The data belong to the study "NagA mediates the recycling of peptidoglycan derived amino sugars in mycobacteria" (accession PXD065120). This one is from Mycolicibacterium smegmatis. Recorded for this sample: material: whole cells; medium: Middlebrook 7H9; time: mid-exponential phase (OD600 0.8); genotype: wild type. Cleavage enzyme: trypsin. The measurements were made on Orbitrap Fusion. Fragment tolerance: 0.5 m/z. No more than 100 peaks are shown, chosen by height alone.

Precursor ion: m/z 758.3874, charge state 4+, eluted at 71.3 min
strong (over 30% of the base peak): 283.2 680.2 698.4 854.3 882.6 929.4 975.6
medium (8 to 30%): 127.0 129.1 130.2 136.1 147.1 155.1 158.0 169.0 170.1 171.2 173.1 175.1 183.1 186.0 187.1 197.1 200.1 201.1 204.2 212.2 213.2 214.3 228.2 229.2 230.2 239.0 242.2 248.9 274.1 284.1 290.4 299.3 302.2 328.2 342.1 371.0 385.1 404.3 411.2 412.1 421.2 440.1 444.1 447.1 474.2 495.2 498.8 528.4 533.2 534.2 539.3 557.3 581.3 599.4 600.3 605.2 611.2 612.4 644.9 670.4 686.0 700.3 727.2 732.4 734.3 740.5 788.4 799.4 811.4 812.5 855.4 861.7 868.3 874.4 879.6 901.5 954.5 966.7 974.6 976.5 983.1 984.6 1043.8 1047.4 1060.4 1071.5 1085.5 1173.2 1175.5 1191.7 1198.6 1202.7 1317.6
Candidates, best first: {"THGSESVIGAGATVGPFTYLRPGTNLGADGK": "99%"}
Calculated mass: 3029.5207 Da; Mass error: -0.1 ppm; Matched intensity: 24%; From protein: Bifunctional protein GlmU (glmU, A0R3C7); Species: Mycolicibacterium smegmatis
Annotated peaks: 136.1 = imm Y, 147.1 = y1, 186.0 = y2-H2O, 239.0 = b2, 447.1 = y5, 498.8 = b11++, 680.2 = b7-H2O, 698.4 = b7 or y21+++, 811.4 = b8, 854.3 = y16++, 868.3 = b9, 882.6 = y17++, 929.4 = y10, 1085.5 = y11, 1198.6 = y12